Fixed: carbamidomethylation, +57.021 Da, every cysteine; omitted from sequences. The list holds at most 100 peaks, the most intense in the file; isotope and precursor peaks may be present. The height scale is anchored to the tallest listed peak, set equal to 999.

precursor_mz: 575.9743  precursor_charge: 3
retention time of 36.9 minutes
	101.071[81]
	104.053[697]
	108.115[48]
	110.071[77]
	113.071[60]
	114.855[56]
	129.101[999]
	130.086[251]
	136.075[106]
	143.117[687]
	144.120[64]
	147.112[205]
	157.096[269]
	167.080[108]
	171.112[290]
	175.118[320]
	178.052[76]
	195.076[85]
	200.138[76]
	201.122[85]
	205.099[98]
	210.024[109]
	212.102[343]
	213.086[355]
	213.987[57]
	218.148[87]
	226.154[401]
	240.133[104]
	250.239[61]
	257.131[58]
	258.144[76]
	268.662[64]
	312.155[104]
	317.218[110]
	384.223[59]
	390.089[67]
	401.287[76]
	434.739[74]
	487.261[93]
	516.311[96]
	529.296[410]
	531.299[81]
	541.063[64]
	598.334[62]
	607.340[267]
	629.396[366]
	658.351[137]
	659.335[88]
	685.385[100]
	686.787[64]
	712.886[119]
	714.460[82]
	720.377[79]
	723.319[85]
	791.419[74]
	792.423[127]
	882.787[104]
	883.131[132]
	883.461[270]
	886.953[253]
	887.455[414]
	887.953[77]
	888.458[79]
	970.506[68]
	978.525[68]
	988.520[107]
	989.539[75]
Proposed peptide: GLMPNPKTGTVTPDVAK (confidence 0.99)
Modified residues: none | Chemical formula: C75H128N20O24S | Calculated mass: 1724.9131 Da | Mass error: -7.0 ppm | Share of listed intensity explained: 45% | Bonds covered: 8 of 16 | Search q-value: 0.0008 | Protein match: Large ribosomal subunit protein uL1 (rplA, P48950) | Position in protein: 135-151 | Protein's organism: Streptomyces coelicolor | Residues the ladder does not order: G1-L2, P4-N5, P6-K7, T8-T12, P13-D14
Peak annotations: 104.053 (immonium M), 129.101 (y1-H2O), 130.086 (y1-NH3), 143.117 (a2), 144.120 (a2 isotope), 147.112 (y1), 171.112 (b2), 200.138 (y2-H2O), 201.122 (y2-NH3), 218.148 (y2), 240.133 (int(GTV-H2O)), 258.144 (int(GTV)), 312.155 (int(PDV)), 317.218 (y3), 384.223 (int(PKTG)), 529.296 (y5), 598.334 (y12-H2O^2), 607.340 (y12^2), 712.886 (y14^2), 720.377 (b7-H2O), 988.520 (y10)

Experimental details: The sample material stems from Streptomyces coelicolor A3(2). The study tests whether the antibiotic-responsive transcription factor WblC (WhiB7) changes the protein composition of ribosomes during tetracycline stress in Streptomyces coelicolor. 70S ribosome fractions from untreated wild type, tetracycline-treated wild type and tetracycline-treated ΔwblC cells were compared by label-free quantitative proteomics. Proteins were proteolysed with trypsin. Tandem mass spectra were obtained on Q Exactive by means of HCD fragmentation.